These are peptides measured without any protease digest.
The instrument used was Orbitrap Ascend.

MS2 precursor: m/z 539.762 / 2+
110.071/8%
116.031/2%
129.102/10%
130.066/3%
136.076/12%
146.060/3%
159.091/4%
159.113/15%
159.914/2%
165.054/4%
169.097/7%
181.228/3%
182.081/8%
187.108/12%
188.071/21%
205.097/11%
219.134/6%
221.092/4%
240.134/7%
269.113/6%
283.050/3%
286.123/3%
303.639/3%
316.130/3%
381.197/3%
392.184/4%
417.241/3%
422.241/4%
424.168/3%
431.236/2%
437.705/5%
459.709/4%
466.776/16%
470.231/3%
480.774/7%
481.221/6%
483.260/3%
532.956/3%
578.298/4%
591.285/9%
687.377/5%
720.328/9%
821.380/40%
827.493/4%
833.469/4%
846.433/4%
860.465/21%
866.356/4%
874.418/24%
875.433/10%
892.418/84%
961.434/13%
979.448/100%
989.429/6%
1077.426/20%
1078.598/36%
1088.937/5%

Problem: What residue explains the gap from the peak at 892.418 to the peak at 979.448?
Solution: The residue mass of serine (S) is 87.032, which matches the gap of 87.030.

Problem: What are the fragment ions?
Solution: y1 (205.097), y4 (591.285), y5 (720.328), y6 (821.380), y7 (892.418), y8 (979.448), b2 (187.108), b8 (874.418), y2-H2O (316.130), y7-H2O²⁺ (437.705), y8-H2O (961.434), y8-H2O²⁺ (481.221), b2-H2O (169.097), b3-H2O (240.134), b5-H2O (470.231), a2 (159.113), a8 (846.433), immonium W (159.091)

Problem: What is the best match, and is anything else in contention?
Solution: VSATERTEW
Conf.: near certain

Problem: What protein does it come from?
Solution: AT-rich interactive domain-containing protein 4A (ARID4A, P29374), residues 182 to 190.